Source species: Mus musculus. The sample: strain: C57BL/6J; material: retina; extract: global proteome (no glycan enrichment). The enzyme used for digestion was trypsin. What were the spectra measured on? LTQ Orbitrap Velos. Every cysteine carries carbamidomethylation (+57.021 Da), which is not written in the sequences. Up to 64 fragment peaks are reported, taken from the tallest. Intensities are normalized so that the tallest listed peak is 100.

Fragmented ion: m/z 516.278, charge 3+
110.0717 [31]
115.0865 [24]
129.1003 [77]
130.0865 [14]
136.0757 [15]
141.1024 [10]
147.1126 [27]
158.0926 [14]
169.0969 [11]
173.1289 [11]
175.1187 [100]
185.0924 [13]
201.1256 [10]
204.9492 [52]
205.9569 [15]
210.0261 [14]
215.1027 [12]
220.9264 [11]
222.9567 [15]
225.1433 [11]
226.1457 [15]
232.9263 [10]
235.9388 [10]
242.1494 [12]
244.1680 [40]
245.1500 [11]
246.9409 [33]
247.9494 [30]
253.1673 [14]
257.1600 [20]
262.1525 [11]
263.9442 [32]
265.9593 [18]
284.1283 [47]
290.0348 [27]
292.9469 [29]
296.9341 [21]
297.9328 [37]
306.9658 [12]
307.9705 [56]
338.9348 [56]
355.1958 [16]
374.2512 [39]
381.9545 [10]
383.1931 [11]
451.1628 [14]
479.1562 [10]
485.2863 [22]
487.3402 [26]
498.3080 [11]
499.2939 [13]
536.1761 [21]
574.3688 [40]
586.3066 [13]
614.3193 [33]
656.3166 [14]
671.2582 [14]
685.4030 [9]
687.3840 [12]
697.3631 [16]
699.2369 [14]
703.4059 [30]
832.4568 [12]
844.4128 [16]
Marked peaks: 175.1187 y1 | 374.2512 y3 | 487.3402 y4 | 244.1680 y4++ | 574.3688 y5 | 703.4059 y6 | 832.4568 y7 | 485.2863 b4 | 614.3193 b5 | 844.4128 b7 | 158.0926 y1-NH3 | 685.4030 y6-H2O | 253.1673 b2-NH3 | 697.3631 b6-H2O
Proposed sequence: LRNTETEESLAKR (secure, 99%)
Chemical formula: C63H111N21O24
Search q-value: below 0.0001
Protein: Guanylate kinase (Guk1, Q64520)
Observed mass: 1545.812 Da
Residues the ladder does not order: L1-T4, A11-K12